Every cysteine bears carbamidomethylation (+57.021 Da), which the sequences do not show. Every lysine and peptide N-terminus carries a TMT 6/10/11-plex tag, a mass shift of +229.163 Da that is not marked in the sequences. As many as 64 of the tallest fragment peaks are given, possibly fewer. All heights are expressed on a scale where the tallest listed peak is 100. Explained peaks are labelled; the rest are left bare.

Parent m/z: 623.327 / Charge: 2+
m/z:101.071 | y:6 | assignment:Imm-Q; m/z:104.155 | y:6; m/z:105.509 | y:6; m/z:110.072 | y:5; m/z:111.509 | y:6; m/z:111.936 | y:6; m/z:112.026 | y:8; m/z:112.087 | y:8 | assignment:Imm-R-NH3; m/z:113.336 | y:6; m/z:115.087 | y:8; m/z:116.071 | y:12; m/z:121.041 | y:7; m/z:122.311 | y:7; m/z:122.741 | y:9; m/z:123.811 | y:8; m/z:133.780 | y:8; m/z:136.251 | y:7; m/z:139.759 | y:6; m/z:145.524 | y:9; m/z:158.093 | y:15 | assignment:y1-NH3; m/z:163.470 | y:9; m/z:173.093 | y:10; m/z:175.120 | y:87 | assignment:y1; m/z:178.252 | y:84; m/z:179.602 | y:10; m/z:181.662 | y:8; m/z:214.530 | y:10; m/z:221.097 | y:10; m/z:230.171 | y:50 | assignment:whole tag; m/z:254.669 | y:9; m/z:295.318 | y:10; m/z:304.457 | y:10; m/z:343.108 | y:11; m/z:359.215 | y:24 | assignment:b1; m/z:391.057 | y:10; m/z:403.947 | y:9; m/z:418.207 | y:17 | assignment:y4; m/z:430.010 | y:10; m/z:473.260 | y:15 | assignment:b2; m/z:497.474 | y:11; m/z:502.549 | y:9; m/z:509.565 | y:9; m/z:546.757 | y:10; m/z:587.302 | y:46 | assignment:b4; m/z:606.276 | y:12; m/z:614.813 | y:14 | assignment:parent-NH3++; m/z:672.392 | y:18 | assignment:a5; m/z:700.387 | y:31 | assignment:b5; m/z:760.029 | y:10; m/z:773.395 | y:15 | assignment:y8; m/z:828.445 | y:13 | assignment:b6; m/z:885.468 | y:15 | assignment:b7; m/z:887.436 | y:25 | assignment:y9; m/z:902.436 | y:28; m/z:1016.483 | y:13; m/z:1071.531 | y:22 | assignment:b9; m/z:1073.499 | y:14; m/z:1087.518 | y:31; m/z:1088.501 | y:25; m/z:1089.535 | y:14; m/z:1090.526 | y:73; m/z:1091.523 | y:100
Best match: ENGGLQGADR
Chance of being right: 0.99
Modifications: only the fixed ones
Bond coverage: 7 of 9
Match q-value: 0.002
Source protein: Anaerobic dimethyl sulfoxide reductase, A subunit, DmsA/YnfE family (Dhaf_2563, B8FV81)
Position in protein: 451-460
Species: Desulfitobacterium hafniense
Measured neutral mass: 1244.639 Da
Stretches of unproven order: A8-D9

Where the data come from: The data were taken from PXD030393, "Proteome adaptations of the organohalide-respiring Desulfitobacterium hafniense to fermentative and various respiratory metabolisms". Source organism: Desulfitobacterium hafniense DCB-2. The sample: strain: DCB-2; material: cells; extract: OFF-Gel peptide fraction; fraction: 01. Digest: trypsin. Instrument: Orbitrap Fusion Lumos, HCD.